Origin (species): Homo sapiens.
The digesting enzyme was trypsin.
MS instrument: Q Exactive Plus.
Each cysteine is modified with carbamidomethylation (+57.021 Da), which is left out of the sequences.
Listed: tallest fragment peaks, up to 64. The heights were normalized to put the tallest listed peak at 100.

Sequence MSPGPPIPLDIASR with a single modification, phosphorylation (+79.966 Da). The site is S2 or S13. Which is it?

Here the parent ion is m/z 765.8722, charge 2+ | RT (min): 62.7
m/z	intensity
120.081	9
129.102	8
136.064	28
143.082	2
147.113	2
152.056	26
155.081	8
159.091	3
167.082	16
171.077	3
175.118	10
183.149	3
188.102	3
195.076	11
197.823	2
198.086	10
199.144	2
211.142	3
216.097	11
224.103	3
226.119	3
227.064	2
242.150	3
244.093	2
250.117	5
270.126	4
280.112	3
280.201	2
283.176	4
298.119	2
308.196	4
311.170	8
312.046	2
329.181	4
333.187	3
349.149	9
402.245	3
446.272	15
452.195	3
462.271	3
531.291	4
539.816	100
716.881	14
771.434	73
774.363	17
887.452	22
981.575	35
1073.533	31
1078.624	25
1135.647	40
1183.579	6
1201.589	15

The modified site is S2, giving MS(+79.97)PGPPIPLDIASR. For y10^2 at 539.816, y7 at 771.434 and y11 at 1135.647, S2 gives a match and placement on S13 gives none.

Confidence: 99%
What each peak is:
175.118: y1
333.187: y3
446.272: y4
771.434: y7
981.575: y9
1078.624: y10
539.816: y10^2
1135.647: y11
298.119: b3-H3PO4
452.195: b5-H3PO4
716.881: parent-H3PO4^2
155.081: int PG
183.149: int PI-CO
211.142: int PI
308.196: int PPI
462.271: int PGPPI